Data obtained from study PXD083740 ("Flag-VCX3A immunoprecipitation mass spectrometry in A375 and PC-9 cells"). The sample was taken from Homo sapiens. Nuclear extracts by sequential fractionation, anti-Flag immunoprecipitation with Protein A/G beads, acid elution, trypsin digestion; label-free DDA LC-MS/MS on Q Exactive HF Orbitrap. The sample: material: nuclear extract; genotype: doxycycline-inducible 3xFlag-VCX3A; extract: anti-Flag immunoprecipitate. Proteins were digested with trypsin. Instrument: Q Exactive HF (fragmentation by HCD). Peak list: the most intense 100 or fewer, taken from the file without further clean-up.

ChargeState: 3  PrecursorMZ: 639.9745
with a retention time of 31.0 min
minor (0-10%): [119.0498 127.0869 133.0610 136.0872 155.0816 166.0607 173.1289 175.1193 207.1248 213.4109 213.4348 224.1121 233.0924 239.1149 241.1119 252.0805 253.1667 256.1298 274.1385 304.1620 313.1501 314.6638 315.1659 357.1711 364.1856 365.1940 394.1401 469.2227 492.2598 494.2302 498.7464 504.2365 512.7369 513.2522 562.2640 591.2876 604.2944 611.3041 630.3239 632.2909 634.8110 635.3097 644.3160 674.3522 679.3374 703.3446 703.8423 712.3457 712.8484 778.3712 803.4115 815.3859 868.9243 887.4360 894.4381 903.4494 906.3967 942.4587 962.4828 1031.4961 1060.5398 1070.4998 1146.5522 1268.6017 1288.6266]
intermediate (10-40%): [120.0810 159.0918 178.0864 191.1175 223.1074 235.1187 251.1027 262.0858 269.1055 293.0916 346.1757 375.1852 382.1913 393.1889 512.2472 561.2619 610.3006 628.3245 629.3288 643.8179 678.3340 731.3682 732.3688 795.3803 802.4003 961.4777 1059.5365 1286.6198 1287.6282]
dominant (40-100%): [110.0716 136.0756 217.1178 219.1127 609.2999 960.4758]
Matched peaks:
* 110.07 = Imm-H
* 127.09 = internal PG-CO
* 136.08 = Imm-Y
* 155.08 = internal PG
* 159.09 = Imm-W
* 207.12 = internal HP-CO
* 217.12 = y2+
* 223.11 = a2+
* 224.11 = a2+ 13C
* 233.09 = b2-H2O+
* 235.12 = internal HP
* 239.11 = internal TH
* 241.11 = internal MH-CO
* 251.10 = b2+
* 256.13 = y3-H2O+
* 269.11 = internal MH
* 274.14 = y3+
* 346.18 = b3-H2O+
* 357.17 = y4-H2O+
* 364.19 = b3+
* 375.19 = y4+
* 382.19 = internal IMH
* 393.19 = internal HPGT
* 469.22 = internal SIMH
* 494.23 = y5-H2O+
* 512.25 = y5+
* 512.74 = b9++
* 513.25 = y5+ 13C
* 591.29 = y6-H2O+
* 609.30 = y6+
* 610.30 = y6+ 13C
* 611.30 = y6+ 13C2
* 632.29 = b5+
* 634.81 = y12-H2O++
* 635.31 = y12-H2O++ 13C
* 643.82 = y12++
* 644.32 = y12++ 13C
* 678.33 = internal PGTHVW
* 679.34 = internal PGTHVW 13C
* 703.34 = y13-H2O++
* 703.84 = y13-H2O++ 13C
* 712.35 = y13++
* 712.85 = y13++ 13C
* 795.38 = y7+
* 868.92 = y16-H2O++
* 894.44 = y8+
* 1031.50 = y9+
* 1268.60 = y12-H2O+
* 1286.62 = y12+
* 1287.63 = y12+ 13C
* 1288.63 = y12+ 13C2
Likeliest peptide: YSIMHPGTHVWPHTGPT
ID confidence: 0.99
Calculated monoisotopic mass: 1916.8992 Da | Share of listed intensity explained: 59% | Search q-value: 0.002 | From protein: Aspartyl/asparaginyl beta-hydroxylase (ASPH, Q12797) | Protein positions: 667-683 | Taxon: Homo sapiens | Cleavage: one end was not made by the enzyme